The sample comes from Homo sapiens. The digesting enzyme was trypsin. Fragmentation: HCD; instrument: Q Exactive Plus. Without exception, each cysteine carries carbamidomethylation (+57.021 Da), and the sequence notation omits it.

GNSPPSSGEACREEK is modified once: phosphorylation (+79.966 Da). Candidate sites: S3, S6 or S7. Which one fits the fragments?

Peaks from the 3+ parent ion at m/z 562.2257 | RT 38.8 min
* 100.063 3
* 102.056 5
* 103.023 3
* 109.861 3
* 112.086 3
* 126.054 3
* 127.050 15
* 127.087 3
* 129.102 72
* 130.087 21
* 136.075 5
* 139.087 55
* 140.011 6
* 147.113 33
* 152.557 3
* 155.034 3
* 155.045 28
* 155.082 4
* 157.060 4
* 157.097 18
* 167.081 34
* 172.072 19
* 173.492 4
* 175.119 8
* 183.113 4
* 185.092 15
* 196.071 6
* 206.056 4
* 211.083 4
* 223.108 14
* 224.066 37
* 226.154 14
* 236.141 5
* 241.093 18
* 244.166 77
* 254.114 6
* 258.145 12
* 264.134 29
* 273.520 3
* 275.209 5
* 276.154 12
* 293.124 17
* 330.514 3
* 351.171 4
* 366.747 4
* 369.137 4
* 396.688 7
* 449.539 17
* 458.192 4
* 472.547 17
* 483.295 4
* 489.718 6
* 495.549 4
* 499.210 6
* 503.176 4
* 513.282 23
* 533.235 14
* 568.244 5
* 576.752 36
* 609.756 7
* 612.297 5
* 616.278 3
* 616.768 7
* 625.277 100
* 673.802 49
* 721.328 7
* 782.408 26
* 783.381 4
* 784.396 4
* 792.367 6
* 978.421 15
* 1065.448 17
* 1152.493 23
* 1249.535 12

S3 is the modified position, so the peptide reads GNS[Phospho]PPSSGEACREEK. S3 fits y10 2+ at 576.752, y11 2+ at 625.277 and y12 2+ at 673.802; the alternative, S6, fails to. When tested against y10 2+ at 576.752, y11 2+ at 625.277 and y12 2+ at 673.802, the placement at S3 holds and the placement at S7 does not.

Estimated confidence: 99%
Assignments: 102.056 -> Imm-E | 112.086 -> Imm-R-NH3 | 129.102 -> y1-H2O | 130.087 -> y1-NH3 | 147.113 -> y1 | 155.045 -> b2-NH3 | 157.097 -> PS-CO internal | 167.081 -> PS-H2O internal | 172.072 -> b2 | 185.092 -> PS internal | 241.093 -> b3-H3PO4 | 258.145 -> y2-H2O | 276.154 -> y2 | 396.688 -> y6 2+ | 449.539 -> y12 3+ | 489.718 -> y8 2+ | 533.235 -> y9 2+ | 568.244 -> y10-NH3 2+ | 576.752 -> y10 2+ | 616.278 -> y11-H2O 2+ | 616.768 -> y11-NH3 2+ | 625.277 -> y11 2+ | 673.802 -> y12 2+ | 721.328 -> y5 | 792.367 -> y6 | 978.421 -> y8 | 1152.493 -> y10 | 1249.535 -> y11